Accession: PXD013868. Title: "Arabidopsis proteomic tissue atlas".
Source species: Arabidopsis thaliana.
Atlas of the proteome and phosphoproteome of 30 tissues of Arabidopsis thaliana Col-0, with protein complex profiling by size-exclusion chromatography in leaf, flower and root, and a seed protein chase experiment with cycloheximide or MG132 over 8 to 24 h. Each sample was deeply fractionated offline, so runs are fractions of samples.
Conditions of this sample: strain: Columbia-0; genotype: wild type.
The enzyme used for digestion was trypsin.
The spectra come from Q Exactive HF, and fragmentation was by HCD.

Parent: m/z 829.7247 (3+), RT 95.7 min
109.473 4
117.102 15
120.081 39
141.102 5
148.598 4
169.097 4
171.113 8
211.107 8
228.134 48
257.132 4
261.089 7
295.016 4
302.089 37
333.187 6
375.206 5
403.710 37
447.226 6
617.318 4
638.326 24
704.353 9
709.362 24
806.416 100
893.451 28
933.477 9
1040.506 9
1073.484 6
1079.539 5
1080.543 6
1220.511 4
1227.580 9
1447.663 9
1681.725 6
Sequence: VQFTLEHAFGDSDFSPAGTFSAR
Assignment confidence: fairly confident, 90%
Not ruled out: -
Modified residues: none
Chemical formula: C112H159N29O36
Precursor mass error: +0.8 ppm
Intensity explained: 75%
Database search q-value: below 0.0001
Measured neutral mass: 2486.152 Da
Order not fixed by the main ion series: V1-Q2, T4-D13, G18-F20, S21-R23
Assignments:
- y8, 806.416
- b2, 228.134
- F immonium, 120.081
- y8++, 403.710
- y9, 893.451
- y7, 709.362
- y6, 638.326
- b13, 1447.663
- y10, 1040.506
- b11-H2O, 1227.580
- b2-NH3, 211.107
- y3, 333.187
- b15, 1681.725
- y9++, 447.226
- b3, 375.206
- internal PA-CO, 141.102
- internal PA, 169.097